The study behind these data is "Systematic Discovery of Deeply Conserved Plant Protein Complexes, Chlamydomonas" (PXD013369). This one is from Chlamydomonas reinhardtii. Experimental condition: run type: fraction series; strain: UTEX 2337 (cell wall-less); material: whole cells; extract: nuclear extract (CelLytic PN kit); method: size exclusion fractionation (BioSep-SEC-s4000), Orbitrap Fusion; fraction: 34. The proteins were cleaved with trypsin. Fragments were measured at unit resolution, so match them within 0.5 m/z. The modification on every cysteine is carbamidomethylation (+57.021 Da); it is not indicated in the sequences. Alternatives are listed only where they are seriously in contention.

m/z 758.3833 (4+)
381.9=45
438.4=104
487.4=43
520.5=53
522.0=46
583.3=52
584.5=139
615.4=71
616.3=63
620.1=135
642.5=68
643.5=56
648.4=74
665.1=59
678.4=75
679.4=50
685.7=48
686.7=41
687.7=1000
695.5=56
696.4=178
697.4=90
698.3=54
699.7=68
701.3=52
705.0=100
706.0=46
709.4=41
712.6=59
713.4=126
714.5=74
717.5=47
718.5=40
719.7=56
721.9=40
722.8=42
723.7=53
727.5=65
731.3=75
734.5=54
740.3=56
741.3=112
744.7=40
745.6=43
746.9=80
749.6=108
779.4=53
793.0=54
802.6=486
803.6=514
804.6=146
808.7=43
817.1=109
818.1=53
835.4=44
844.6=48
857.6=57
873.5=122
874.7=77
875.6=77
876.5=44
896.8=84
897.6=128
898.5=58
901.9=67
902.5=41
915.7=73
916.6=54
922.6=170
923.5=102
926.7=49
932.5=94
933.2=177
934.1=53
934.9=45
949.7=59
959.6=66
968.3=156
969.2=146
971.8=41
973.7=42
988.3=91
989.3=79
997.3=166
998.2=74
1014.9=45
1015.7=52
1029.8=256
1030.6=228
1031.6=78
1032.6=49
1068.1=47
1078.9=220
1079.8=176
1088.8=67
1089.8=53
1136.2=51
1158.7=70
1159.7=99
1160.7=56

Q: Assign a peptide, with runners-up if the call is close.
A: KGPQLTHLYEACDTNDVDVLLEMLKK (99%)

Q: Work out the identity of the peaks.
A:
438.4 → b8++
584.5 → b10++
620.1 → b11++
648.4 → y5+
817.1 → y14++
896.8 → y15++
922.6 → b16++
932.5 → y16++
968.3 → y25+++
973.7 → y8+
997.3 → y17++
1029.8 → b18++
1078.9 → y18++ or b19++